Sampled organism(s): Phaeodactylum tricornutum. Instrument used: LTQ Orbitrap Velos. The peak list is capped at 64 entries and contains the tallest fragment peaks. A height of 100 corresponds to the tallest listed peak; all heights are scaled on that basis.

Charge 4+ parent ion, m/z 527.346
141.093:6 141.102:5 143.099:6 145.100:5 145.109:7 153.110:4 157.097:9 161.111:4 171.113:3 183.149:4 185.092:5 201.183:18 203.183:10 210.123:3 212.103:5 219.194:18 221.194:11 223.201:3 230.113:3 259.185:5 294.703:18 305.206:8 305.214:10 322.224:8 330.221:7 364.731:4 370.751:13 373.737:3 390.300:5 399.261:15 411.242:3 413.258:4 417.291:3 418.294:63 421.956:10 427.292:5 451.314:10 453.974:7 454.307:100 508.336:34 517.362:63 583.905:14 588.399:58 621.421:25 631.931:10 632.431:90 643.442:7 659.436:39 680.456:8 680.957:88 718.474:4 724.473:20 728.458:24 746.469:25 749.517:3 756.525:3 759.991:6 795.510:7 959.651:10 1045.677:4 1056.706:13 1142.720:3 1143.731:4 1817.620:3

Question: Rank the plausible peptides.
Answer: (+304.21)-IVAASPPLK(+304.21)LGK(+304.21)
Est. probability: 99%

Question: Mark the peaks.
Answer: y1 451.31 | y2 508.34 | y3 621.42 | y5^2 583.91 | y6^2 632.43 | y6^3 421.96 | y7^2 680.96 | y7^3 454.31 | y8^2 724.47 | y9^2 759.99 | y10^2 795.51 | b1 418.29 | b2 517.36 | b3 588.40 | b4 659.44 | b5 746.47 | b5-H2O 728.46 | a1 390.30 | a5 718.47 | SP-CO internal 157.10 | VA internal 171.11 | SP internal 185.09 | AAS-H2O internal 212.10 | AAS internal 230.11 | PLK(+304.21) internal 643.44 | PLK(+304.21)L internal 756.53 | tag ion 305.21

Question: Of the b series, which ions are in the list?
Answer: b1, b2, b3, b4 and b5.

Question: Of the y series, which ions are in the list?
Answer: y1, y2, y3, y5, y6, y7, y8, y9 and y10.